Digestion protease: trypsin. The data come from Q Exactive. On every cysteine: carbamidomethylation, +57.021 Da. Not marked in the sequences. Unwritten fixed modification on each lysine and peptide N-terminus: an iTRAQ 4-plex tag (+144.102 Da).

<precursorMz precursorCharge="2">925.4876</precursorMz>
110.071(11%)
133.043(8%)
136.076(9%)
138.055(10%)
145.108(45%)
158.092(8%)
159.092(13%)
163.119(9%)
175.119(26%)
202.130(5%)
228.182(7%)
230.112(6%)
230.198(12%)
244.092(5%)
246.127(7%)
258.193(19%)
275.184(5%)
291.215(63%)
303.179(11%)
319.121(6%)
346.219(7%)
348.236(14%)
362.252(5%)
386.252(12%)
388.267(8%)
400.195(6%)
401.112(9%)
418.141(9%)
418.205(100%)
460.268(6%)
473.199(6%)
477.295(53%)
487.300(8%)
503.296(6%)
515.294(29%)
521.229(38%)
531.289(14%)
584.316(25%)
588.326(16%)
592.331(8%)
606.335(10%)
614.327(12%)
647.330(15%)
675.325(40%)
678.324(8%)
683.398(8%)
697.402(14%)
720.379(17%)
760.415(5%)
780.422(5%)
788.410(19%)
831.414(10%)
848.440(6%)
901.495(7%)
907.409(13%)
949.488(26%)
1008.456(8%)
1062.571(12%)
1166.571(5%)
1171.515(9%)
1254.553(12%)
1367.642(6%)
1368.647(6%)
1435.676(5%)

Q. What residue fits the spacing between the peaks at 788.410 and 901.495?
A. The gap is 113.085, which matches leucine or isoleucine (L/I), residue mass 113.084.

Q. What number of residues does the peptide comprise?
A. The peptide has 12 residues.

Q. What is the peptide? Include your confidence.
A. LQECIITQNEWK, confident, 99%

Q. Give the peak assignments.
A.
y1	291.215
y2	477.295
y3	606.335
y4	720.379
y5	848.440
y6	949.488
y7	1062.571
y8++	588.326
b1	258.193
b2	386.252
b3	515.294
b4	675.325
b5	788.410
b6	901.495
y2-NH3	460.268
y5-NH3	831.414
a1	230.198
a3	487.300
a4	647.330
a5	760.415
internal QEC	418.141
internal TQNE	473.199
Imm-C(cam)	133.043
Imm-W	159.092
cleaved tag	145.108

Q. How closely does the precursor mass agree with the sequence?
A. -2.2 ppm, based on a calculated m/z of 925.4897.

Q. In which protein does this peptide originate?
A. Tetratricopeptide repeat domain 39D (Ttc39d, Q0VF76), residues 342 to 353.

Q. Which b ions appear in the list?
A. b1, b2, b3, b4, b5 and b6.